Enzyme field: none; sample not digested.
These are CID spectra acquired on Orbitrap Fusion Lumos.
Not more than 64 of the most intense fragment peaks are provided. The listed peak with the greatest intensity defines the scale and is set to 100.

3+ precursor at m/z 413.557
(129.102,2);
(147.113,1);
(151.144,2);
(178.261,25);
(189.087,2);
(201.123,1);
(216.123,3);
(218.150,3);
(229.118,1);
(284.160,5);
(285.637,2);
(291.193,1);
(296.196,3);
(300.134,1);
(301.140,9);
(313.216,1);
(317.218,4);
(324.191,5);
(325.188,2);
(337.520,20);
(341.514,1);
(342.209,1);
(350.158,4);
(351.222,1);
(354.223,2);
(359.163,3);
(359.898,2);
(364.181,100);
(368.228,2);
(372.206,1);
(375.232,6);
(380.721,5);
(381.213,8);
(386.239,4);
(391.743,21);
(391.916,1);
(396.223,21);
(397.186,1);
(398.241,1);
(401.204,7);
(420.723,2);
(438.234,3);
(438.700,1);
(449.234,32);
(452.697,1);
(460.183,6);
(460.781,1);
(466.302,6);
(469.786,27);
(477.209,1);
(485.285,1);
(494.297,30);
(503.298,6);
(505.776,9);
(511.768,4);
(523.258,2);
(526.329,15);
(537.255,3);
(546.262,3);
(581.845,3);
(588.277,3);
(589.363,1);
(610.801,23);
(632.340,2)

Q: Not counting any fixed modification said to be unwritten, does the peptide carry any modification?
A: The answer is yes: oxidation on M8.

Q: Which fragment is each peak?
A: 201.12 a2, 229.12 b2, 300.13 y5^2+, 324.19 b3-18, 337.52 y9^3+, 364.18 y6^2+, 381.21 b4-18, 420.72 y7^2+, 449.23 y8^2+, 494.30 b5-18, 505.78 y9^2+

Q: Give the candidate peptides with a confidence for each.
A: EVIGLKGM(+15.99)GRY
Assignment confidence: high, 99%